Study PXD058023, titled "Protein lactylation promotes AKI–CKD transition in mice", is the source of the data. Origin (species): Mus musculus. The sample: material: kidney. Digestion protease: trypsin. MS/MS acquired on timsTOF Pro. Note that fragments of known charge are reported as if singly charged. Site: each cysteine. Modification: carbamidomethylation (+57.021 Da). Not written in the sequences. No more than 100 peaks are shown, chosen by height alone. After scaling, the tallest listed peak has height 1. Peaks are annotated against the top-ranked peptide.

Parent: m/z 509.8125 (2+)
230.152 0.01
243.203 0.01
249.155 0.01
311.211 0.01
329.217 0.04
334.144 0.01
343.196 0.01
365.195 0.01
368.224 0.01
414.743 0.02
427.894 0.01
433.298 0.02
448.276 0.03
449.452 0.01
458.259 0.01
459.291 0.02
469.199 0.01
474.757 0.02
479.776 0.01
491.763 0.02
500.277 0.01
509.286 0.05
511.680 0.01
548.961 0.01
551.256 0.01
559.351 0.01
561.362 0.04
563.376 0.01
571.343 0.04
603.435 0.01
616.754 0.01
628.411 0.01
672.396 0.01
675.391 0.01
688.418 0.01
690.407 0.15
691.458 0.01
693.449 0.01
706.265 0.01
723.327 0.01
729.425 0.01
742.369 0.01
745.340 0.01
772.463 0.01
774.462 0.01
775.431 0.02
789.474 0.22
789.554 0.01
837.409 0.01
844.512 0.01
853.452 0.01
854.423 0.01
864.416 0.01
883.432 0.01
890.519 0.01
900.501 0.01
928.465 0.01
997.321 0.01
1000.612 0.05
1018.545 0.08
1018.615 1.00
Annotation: 230.152: b2; 311.211: b3-H2O; 329.217: b3; 448.276: y3; 458.259: b4; 459.291: y7++; 561.362: y4; 571.343: b5; 672.396: y5-H2O; 690.407: y5; 772.463: y6-NH3; 789.474: y6; 1018.615: parent
First choice: TKVEISK(hib)K
Confidence: 75%
Runners-up: TKVEISKK(hib), probability 15%
From protein: Bifunctional glutamate/proline--tRNA ligase (Eprs1, Q8CGC7)